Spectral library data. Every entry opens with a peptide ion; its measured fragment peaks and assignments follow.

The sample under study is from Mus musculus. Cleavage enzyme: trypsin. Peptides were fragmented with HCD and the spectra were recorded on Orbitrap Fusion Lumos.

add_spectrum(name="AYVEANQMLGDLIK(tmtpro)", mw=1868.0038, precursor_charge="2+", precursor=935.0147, ions=[(101.0709, 71, "Imm-Q"), (110.0712, 124), (111.6454, 40), (112.1035, 43), (113.2299, 38), (116.2335, 40), (118.0664, 35), (122.9719, 36), (125.5741, 43), (136.0757, 170, "Imm-Y"), (136.3538, 42), (143.9863, 50), (148.5703, 54), (149.2204, 45), (149.5232, 53), (158.9639, 88), (162.4864, 45), (178.2544, 404), (178.2643, 978), (201.0878, 51, "internal EA"), (207.1128, 261, "a2"), (210.0261, 68), (229.1187, 166, "internal VE"), (230.1705, 233), (235.1077, 400, "b2"), (243.1088, 143, "internal NQ"), (261.8337, 53), (271.5423, 70), (297.1202, 72), (305.2145, 168, "intact tag"), (314.1480, 82, "internal ANQ"), (323.2248, 84), (334.1766, 160, "b3"), (344.2270, 54), (364.1561, 60), (371.1922, 59), (374.1507, 109, "internal NQM"), (445.1862, 68, "internal ANQM"), (451.3193, 999, "y1"), (456.0139, 66), (463.2221, 90, "b4"), (564.4043, 306, "y2"), (567.6094, 68), (677.4919, 278, "y3"), (746.7098, 66), (760.3317, 70), (792.5155, 108, "y4"), (849.5378, 404, "y5"), (962.6218, 124, "y6"), (963.6243, 179), (1093.6515, 71), (1094.6646, 149)])
Estimated confidence: 99%

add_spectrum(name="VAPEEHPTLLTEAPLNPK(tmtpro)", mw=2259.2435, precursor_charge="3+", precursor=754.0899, ions=[(102.0551, 36, "Imm-E"), (110.0714, 52, "Imm-H"), (120.0808, 28), (143.1180, 67, "a2"), (169.0973, 36, "internal AP"), (171.1129, 56, "b2"), (175.1188, 33), (178.2641, 40), (183.1493, 200, "internal PL-28"), (197.1286, 30), (211.1442, 155, "internal PL"), (230.1704, 62), (231.0979, 50, "internal TE"), (274.6903, 191, "y2^2+"), (279.6827, 32), (293.6806, 36), (302.1354, 39, "internal TEA"), (305.2151, 72, "intact tag"), (314.6855, 95), (323.2256, 59), (325.1873, 213, "internal PLN"), (330.1295, 39), (331.7124, 35, "y3^2+"), (356.1453, 55, "internal PEE"), (388.2880, 59), (402.6985, 32), (436.7795, 32, "y5^2+"), (451.3206, 272, "y1"), (465.2097, 44, "internal EHPT"), (493.2049, 97, "internal PEEH"), (500.7593, 105), (506.3087, 56), (509.7657, 30), (547.3711, 29), (548.3735, 999, "y2"), (549.2859, 67), (564.2407, 31), (565.2816, 45), (574.2875, 28), (574.7860, 39), (600.7980, 34), (609.8005, 26), (635.3173, 67, "a6"), (645.3900, 31, "y3-17"), (662.4164, 178, "y3"), (663.3113, 113, "b6"), (673.3848, 38), (678.3578, 67), (775.5007, 40, "y4"), (786.4692, 73), (804.3885, 61), (872.5530, 101, "y5"), (917.4758, 71), (974.4945, 59, "b9"), (1000.5094, 52), (1087.5798, 68, "b10"), (1147.5636, 43), (1170.6136, 44, "b11-18"), (1188.6315, 27, "b11"), (1218.5996, 66), (1299.6599, 31, "b12-18"), (1317.6727, 52, "b12"), (1388.7075, 73, "b13"), (1389.7089, 110, "b13 isotope")])
Estimated confidence: 99%

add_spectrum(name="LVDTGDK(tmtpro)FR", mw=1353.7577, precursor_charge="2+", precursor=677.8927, ions=[(112.0868, 35, "Imm-R-17"), (157.1331, 84), (175.1190, 258, "y1"), (178.0532, 79), (178.2546, 58), (178.2646, 131), (185.1285, 55), (185.1649, 323, "a2"), (186.0873, 55), (210.0254, 161), (213.1598, 89, "b2"), (230.1704, 212), (305.2151, 94, "intact tag"), (322.1879, 42, "y2"), (323.2242, 54), (328.1875, 35, "b3"), (377.7485, 510), (388.2880, 115), (435.2615, 40, "y4^2+"), (451.3198, 69), (492.2854, 39), (514.2970, 999, "y6^2+"), (571.8107, 136, "y7^2+"), (594.3549, 60), (596.3641, 45), (597.3619, 83), (598.3671, 102), (600.3695, 59), (618.0068, 57), (619.9999, 63), (621.3453, 80, "y8^2+"), (657.9261, 47), (668.8816, 89, "p-18^2+"), (669.3752, 45, "p-17^2+"), (754.4905, 68, "y3"), (855.4488, 38), (867.4473, 137), (869.4598, 80), (870.4600, 142), (871.4781, 270), (873.4660, 135), (909.5116, 45, "y5-17"), (926.5390, 69, "y5"), (938.0309, 34), (985.5251, 68), (1027.5924, 124, "y6"), (1082.5740, 53), (1125.6017, 214), (1142.6135, 262, "y7"), (1170.6106, 35), (1176.6049, 59), (1178.6342, 37), (1179.6180, 120), (1180.6229, 134), (1182.6248, 135), (1183.6080, 37), (1194.6285, 706), (1196.6399, 544), (1197.6395, 844), (1200.6489, 727), (1223.6311, 71), (1226.6349, 79), (1229.6442, 49), (1241.6801, 39, "y8")])
Estimated confidence: 90%